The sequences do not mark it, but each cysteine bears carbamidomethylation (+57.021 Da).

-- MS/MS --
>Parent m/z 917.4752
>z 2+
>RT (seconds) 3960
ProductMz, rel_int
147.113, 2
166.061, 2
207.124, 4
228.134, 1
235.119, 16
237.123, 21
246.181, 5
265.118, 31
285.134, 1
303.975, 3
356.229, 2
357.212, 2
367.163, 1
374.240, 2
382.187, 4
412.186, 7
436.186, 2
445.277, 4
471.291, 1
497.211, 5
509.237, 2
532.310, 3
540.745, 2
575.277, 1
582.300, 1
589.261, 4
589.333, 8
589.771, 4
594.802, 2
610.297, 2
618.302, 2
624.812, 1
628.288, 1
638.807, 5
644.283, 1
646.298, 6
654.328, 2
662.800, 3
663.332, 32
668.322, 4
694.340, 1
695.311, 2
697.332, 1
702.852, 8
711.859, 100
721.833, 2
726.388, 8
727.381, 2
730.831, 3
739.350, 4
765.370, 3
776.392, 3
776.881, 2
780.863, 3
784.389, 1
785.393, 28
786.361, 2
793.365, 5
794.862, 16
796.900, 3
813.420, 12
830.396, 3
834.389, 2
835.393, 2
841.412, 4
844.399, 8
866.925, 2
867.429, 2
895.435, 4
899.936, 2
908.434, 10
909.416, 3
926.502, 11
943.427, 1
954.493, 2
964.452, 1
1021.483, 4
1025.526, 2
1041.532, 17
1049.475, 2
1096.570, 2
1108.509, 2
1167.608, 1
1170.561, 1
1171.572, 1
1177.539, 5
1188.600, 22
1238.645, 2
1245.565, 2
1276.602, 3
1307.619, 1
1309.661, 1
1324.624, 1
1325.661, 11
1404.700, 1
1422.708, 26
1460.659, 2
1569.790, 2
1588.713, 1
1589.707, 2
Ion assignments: 784.389 is y_8, 841.412 is y_9 +G, 954.493 is y_10 +L, 1025.526 is y_11 +A, 1096.570 is y_12 +A, 1167.608 is y_13 +A, 1238.645 is y_14 +A, 1309.661 is y_15 +A, 796.900 is y_18++ +PGE
Peptide candidates: {"AGLPGEAAAAALGGPGETPAR": 0.90}
Precursor error: -1.2 ppm | From protein: RAB11-binding protein RELCH (RELCH, A0A3Q1M6S1) | Observed mass: 1832.936 Da | Order taken from the database: A1-L3, P4-E6, G14-R21

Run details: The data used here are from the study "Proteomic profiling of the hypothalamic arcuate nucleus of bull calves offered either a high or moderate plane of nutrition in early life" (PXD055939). The origin of the sample is Bos taurus. Sample details: material: hypothalamic arcuate nucleus. Enzyme: trypsin. Fragmentation was carried out by HCD, with Q Exactive HF as the instrument.